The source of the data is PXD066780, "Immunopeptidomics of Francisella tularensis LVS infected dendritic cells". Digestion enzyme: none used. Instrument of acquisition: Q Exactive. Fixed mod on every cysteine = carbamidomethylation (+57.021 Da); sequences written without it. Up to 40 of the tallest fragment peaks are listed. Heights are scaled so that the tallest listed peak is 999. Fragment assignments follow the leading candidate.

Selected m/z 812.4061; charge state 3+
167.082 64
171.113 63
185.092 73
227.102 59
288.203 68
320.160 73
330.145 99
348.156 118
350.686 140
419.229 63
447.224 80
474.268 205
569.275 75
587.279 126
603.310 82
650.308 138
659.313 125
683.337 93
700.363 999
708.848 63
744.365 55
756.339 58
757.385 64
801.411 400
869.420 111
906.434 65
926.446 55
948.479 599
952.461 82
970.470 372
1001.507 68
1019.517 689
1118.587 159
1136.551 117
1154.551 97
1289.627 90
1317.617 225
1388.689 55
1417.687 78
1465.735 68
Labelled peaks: {"288.20": "y2 +RL", "474.27": "y4 +GE", "603.31": "y5 +E", "700.36": "y6 +P", "350.69": "y6++", "801.41": "y7 +T", "948.48": "y8 +F", "1019.52": "y9 +A", "1118.59": "y10 +V", "1465.74": "y13 +PSY", "756.34": "b7", "869.42": "b8 +I", "970.47": "b9 +T", "1154.55": "b11 +PS", "1317.62": "b12 +Y", "659.31": "b12++", "708.85": "b13++ +V", "744.37": "b14++ +A", "683.34": "y6-NH3", "1001.51": "y9-H2O", "952.46": "b9-H2O", "1136.55": "b11-H2O", "650.31": "b12-H2O++", "1289.63": "a12", "167.08": "internal PS-H2O", "171.11": "internal VA", "185.09": "internal PS", "227.10": "internal PE", "320.16": "internal AFT", "330.15": "internal PSY-H2O", "348.16": "internal PSY", "419.23": "internal VAFT", "447.22": "internal PSYV"}
Candidate peptides:
#1 ANDQGNRITPSYVAFTPEGERL 99%
Elemental formula: C105H163N31O36
Precursor mass error: +3.6 ppm
Explained intensity: 92%
Protein's organism: Mus musculus
Neutral mass: 2434.196 Da
Residues the ladder does not order: A1-R7, P10-S11, G19-E20, R21-L22